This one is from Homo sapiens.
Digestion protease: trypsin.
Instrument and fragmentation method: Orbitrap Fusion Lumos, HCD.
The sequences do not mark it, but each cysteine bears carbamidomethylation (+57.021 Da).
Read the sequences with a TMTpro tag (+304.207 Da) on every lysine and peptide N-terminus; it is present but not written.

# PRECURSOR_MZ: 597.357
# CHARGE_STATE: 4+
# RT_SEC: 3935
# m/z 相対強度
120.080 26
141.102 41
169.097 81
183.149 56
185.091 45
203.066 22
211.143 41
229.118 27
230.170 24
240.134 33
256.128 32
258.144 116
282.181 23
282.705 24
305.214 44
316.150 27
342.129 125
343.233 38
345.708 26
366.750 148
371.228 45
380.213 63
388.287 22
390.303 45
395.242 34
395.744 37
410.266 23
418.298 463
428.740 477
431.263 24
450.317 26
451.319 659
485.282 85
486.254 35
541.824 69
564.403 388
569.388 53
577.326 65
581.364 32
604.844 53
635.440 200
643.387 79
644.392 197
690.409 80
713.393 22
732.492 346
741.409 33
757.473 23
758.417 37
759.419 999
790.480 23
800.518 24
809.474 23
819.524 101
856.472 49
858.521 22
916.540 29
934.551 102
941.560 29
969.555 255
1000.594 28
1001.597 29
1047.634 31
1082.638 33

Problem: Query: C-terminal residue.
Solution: K, that is, lysine.

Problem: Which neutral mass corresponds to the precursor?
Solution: The calculation (m/z − 1.00728) × 4 returns 2385.399 Da.

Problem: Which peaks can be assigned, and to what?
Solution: y1 (451.32) | y2 (564.40) | y2^2 (282.71) | y3 (635.44) | y4 (732.49) | y4^2 (366.75) | y5 (819.52) | y5^2 (410.27) | y6 (934.55) | y7 (1047.63) | b1 (418.30) | b3 (644.39) | b4 (759.42) | b5 (856.47) | b6 (969.56) | b7 (1082.64) | y6-H2O (916.54) | b4-H2O (741.41) | a1 (390.30) | a6 (941.56) | internal-PA-CO (141.10) | internal-PA (169.10) | internal-PL-CO (183.15) | internal-SP (185.09) | internal-DS (203.07) | internal-PL (211.14) | internal-LD (229.12) | internal-LSG-H2O (240.13) | internal-SPA (256.13) | internal-LSG (258.14) | internal-PAL (282.18) | internal-LDS (316.15) | internal-PED (342.13) | internal-LLSG (371.23) | internal-PLLSGL (581.36) | whole tag (305.21)

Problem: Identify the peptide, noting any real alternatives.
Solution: {"LPEDPLLSGLLDSPALK": "very strong"}